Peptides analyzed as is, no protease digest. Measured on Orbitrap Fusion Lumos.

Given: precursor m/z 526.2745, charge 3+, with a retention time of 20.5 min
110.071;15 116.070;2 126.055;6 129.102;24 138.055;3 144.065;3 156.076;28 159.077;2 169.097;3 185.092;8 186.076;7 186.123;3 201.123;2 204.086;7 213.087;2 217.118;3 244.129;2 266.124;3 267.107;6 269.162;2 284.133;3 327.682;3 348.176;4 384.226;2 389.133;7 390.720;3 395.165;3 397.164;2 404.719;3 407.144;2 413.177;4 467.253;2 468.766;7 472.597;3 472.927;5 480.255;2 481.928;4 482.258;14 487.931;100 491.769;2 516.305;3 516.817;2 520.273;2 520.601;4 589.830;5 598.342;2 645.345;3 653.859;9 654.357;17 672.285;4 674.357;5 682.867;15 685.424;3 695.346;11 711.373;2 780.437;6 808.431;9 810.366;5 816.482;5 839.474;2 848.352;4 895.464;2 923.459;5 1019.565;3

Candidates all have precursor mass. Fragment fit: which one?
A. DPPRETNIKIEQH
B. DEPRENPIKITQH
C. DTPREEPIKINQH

(A)
Matches (b and y ions) = 12 for A, 3 for B and 3 for C.

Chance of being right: 0.99
Peak assignments: 110.071 immonium H; 156.076 y1; 185.092 a2; 213.087 b2; 266.124 y2-H2O; 267.107 y2-NH3; 284.133 y2; 327.682 y5 2+; 384.226 y6 2+; 395.165 y3-H2O; 413.177 y3; 480.255 int(PPRE); 487.931 y12 3+; 491.769 y8 2+; 520.273 parent-H2O 3+; 520.601 parent-NH3 3+; 654.357 y5; 674.357 y11-NH3 2+; 682.867 y11 2+; 695.346 int(PPRETN); 711.373 b12 2+; 810.366 b7; 895.464 a8; 923.459 b8